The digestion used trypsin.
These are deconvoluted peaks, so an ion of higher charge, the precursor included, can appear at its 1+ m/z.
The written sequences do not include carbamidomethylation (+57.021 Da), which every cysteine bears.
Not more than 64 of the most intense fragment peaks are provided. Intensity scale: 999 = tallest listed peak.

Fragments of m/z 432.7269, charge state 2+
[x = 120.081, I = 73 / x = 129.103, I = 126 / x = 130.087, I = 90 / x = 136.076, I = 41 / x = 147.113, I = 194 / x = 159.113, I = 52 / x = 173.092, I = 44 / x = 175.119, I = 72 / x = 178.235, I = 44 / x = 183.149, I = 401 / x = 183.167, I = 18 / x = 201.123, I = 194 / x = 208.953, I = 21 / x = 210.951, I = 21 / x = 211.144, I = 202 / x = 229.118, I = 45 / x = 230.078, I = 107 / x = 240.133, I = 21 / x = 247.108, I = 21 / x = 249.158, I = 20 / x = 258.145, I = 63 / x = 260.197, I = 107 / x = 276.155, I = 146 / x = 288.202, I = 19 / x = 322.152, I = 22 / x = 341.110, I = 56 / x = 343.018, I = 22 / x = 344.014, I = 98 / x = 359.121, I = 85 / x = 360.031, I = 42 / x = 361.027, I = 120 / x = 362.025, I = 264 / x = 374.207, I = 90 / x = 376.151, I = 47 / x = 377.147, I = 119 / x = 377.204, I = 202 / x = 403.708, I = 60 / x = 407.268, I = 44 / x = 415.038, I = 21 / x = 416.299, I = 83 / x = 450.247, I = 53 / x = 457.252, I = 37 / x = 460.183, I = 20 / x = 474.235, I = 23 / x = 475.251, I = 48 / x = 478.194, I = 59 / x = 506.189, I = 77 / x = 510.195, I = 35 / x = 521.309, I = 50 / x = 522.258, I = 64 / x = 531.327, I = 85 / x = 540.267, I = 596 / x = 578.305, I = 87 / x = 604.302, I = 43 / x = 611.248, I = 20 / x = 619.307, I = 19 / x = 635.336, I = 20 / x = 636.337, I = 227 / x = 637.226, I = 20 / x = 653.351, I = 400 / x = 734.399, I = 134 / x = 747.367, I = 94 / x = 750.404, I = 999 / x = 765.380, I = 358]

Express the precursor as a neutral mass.
Applying (m/z − 1.00728) × 2 yields 863.439 Da.

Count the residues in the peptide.
A total of 7 residues.

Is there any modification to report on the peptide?
Negative.

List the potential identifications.
VEDNFIK
Match confidence: 0.95
Lower-ranked matches: VEDNFLK (confidence 0.05)
These differ only by I and L, which have the same mass.

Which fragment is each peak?
147.113: y1, 260.197: y2, 407.268: y3, 521.309: y4, 636.337: y5, 765.380: y6, 229.118: b2, 129.103: y1-H2O, 130.087: y1-NH3, 619.307: y5-NH3, 747.367: y6-H2O, 201.123: a2, 341.110: int(EDN-H2O), 359.121: int(EDN), 377.147: int(DNF), 506.189: int(EDNF), 120.081: immonium F